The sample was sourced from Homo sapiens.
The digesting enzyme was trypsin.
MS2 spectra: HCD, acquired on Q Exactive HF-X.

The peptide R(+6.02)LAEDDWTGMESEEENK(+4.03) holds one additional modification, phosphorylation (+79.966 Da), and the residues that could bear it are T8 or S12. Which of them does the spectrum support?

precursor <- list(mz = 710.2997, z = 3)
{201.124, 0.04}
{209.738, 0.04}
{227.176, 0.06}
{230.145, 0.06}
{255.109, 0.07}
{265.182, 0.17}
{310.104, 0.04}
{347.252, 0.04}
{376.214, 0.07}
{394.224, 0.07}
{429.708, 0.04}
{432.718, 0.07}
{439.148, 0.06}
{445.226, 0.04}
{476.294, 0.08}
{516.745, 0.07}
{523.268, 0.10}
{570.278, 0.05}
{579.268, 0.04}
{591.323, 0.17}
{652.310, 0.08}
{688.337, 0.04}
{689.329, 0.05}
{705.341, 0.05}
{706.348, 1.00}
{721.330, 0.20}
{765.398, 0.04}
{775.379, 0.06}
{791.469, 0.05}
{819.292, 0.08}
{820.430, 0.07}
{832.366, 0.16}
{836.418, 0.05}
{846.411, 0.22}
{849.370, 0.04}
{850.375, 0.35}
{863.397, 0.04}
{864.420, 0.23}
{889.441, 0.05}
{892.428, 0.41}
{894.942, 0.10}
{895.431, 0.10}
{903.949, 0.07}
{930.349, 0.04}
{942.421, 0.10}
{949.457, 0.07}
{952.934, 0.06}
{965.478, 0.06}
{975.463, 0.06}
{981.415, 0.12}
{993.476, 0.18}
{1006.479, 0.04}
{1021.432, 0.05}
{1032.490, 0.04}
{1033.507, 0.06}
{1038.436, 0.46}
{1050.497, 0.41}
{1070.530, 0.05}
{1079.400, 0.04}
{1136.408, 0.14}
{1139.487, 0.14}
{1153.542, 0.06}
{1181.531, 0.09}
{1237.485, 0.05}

Judged by b8 at 993.476, b9 at 1050.497 and y9 at 1136.408, the fit is to S12 and not to T8. The site is S12: R(+6.02)LAEDDWTGMES(+79.97)EEENK(+4.03).

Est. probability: 0.99
Explained peaks: 265.182 y2, 394.224 y3, 523.268 y4, 652.310 y5, 1079.400 y8, 1136.408 y9, 347.252 b3, 476.294 b4, 591.323 b5, 706.348 b6, 892.428 b7, 993.476 b8, 1050.497 b9, 1181.531 b10, 376.214 y3-H2O, 721.330 y6-H3PO4, 850.375 y7-H3PO4, 930.349 y7-H2O, 981.415 y8-H3PO4, 1038.436 y9-H3PO4, 1139.487 y10-H3PO4, 688.337 b6-H2O, 689.329 b6-NH3, 975.463 b8-H2O, 1032.490 b9-H2O, 516.745 b9-H2O++, 965.478 a8, 1153.542 a10